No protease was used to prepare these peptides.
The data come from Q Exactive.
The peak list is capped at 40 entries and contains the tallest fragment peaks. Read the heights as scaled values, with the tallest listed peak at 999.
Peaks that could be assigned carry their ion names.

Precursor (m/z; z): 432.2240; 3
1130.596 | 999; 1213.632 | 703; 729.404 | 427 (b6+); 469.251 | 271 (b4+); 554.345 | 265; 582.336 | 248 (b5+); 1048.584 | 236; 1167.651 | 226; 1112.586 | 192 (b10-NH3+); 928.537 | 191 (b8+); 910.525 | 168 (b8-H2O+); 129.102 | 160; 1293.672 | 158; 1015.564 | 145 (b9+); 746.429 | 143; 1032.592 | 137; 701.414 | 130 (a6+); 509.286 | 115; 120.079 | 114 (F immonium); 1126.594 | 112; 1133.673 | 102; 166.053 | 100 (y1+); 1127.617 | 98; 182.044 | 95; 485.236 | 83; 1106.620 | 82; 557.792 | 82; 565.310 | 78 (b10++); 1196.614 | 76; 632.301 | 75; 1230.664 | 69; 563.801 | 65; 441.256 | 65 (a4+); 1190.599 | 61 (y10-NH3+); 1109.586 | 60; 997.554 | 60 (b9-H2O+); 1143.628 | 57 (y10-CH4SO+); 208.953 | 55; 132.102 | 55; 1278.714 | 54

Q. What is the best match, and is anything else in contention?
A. SPRQLFKASNM[Oxidation] (99%)